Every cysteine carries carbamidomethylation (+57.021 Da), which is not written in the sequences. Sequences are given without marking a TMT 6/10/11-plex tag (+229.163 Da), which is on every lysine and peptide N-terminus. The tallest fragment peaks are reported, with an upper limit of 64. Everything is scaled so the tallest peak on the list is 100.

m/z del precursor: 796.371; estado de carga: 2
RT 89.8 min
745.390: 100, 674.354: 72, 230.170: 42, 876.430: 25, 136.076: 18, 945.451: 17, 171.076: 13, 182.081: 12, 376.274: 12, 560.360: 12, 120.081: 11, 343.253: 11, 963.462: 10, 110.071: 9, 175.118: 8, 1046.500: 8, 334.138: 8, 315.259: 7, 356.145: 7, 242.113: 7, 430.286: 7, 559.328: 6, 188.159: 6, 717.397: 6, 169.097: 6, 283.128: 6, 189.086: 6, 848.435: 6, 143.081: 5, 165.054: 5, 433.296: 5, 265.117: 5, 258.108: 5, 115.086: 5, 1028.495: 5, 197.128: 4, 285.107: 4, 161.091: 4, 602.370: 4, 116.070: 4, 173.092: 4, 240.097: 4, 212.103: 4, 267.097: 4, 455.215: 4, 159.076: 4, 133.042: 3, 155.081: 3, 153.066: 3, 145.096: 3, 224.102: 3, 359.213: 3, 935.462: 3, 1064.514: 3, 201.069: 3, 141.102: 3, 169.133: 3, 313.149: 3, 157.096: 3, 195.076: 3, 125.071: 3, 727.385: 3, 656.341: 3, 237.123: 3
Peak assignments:
182.081  y1
283.128  y2
343.253  b1
430.286  b2
559.328  b3
674.354  b4
745.390  b5
876.430  b6
963.462  b7
1064.514  b8
265.117  y2-H2O
656.341  b4-H2O
727.385  b5-H2O
945.451  b7-H2O
1046.500  b8-H2O
315.259  a1
717.397  a5
848.435  a6
935.462  a7
145.096  internal-TA-CO
155.081  internal-TA-H2O
159.076  internal-AS
161.091  internal-ST-CO
171.076  internal-ST-H2O
173.092  internal-TA
189.086  internal-ST
136.076  imm. Y
230.170  cleaved tag
Peptide call: ISEDAMSTASSTY [0.99]
PTMs: only the fixed ones | Chemical formula: C63[13C]4H107N14[15N]O27S | Monoisotopic mass: 1590.7286 Da | Explained intensity: 69% | Bond coverage: 10 of 12 | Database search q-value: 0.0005 | Residues whose order the peaks leave open: A9-S11

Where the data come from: Derived from Homo sapiens. For digestion, trypsin was used. Acquisition was done on Q Exactive.